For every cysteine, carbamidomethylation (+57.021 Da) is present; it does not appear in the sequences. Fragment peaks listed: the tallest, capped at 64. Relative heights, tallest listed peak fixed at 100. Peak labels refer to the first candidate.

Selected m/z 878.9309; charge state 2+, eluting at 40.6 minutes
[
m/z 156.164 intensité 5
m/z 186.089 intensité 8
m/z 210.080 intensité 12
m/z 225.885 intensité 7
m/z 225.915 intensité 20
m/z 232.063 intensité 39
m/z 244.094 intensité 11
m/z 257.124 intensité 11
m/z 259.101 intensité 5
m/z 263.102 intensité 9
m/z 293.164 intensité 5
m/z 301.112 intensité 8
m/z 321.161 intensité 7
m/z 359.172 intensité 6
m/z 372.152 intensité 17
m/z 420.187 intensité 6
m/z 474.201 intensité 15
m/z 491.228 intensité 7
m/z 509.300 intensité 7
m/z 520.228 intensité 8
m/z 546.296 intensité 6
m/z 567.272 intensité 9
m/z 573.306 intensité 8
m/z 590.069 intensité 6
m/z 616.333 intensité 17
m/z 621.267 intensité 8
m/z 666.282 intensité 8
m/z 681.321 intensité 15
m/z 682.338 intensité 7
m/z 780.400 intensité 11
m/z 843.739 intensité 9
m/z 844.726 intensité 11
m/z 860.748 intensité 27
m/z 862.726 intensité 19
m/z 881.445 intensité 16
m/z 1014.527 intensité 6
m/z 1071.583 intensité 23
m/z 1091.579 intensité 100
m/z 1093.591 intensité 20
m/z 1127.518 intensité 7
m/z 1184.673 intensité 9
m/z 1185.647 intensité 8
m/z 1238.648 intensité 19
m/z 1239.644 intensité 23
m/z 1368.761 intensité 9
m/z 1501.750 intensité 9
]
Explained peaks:
y4 567.272
y5 +N 681.321
y6 +V 780.400
y7 +T 881.445
y9 +PL 1091.579
y9^2 546.296
y10 +F 1238.648
b3 +AGQ 257.124
b4 +D 372.152
b6 +FF 666.282
y10 13C 1239.644
Top candidate: AGQDFFPLTVNYQEK
Match confidence: firm, 99%
Elemental formula: C81H117N19O25 | Mass error: +0.3 ppm | Explained intensity: 38% | Bond coverage: 8 of 14 | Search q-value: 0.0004 | Neutral mass: 1755.847 Da | Residues the ladder does not order: A1-Q3, P7-L8, Y12-K15

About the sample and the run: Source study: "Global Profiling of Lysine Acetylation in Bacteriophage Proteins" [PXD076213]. SDS lysis with sonication, acetone precipitation, solubilisation in urea, RapiGest or deoxycholate, reduction and alkylation, trypsin digestion, C18 desalting, PTMScan acetyl-lysine immunoaffinity enrichment, LC-MS/MS on a Q Exactive HF. Digestion was done with trypsin. Instrument = Q Exactive HF; fragmentation = HCD.